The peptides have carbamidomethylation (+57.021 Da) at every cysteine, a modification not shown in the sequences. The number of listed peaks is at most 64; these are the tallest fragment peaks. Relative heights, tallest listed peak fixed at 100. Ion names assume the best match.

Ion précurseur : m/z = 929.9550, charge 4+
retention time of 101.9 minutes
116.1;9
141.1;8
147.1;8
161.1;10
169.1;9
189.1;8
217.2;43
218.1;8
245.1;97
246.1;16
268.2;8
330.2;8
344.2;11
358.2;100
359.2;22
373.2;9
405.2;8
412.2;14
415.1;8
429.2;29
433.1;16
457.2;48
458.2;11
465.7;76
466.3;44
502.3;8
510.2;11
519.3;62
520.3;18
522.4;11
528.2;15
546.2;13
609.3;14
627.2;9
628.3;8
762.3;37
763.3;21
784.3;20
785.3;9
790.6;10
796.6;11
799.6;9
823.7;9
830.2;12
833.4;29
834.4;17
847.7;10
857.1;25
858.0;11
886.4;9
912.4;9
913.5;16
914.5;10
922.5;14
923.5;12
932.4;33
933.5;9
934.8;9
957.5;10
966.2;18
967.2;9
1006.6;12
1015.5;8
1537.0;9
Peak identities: 147.1 -> y1; 519.3 -> y4; 762.3 -> y7; 833.4 -> y8; 465.7 -> y9++; 522.4 -> y10++; 1537.0 -> y29++; 189.1 -> b2; 433.1 -> b4; 217.2 -> b4++; 546.2 -> b5; 830.2 -> b23+++; 502.3 -> y4-NH3; 912.4 -> y9-H2O; 268.2 -> b3-H2O; 528.2 -> b5-H2O; 627.2 -> b6-H2O; 161.1 -> a2; 520.3 -> y4 13C; 763.3 -> y7 13C; 834.4 -> y8 13C
Putative peptide: STPFIVPSSPTEQGGRKDEPMDMSVIPAGGEPFQK
Probability: 90%
Alternatives: none found
Elemental formula: C162H254N42O54S2
Theoretical neutral mass: 3715.7862 Da
Share of listed intensity explained: 36%
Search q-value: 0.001
From protein: Uncharacterized protein (Trp53bp1, Q3UG49)
Protein positions: 373-407
Precursor neutral mass: 3715.791 Da
Residues the ladder does not order: S1-T2, P3-F4, P7-M23, S24-V25, G29-E31, P32-Q34

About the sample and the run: organism=Mus musculus. The study asks how the piRNA-guided protein MIWI2 directs de novo DNA methylation of young transposable elements in male foetal germ cells. Anti-HA affinity purifications from foetal testes of mice carrying HA-tagged SPOCD1 were compared with the same purification from wild-type testes to find SPOCD1-associated proteins, with lysates treated with benzonase. Sample details: material: foetal testis; time: embryonic day 16.5; genotype: Spocd1 HA-tagged (Spocd1HA/+); treatment: benzonase; extract: anti-HA immunoprecipitation. Digestion of the proteins employed trypsin. The instrument was Orbitrap Fusion Lumos, and the fragmentation method was HCD. Fragment masses are of low resolution, good to about 0.5 m/z.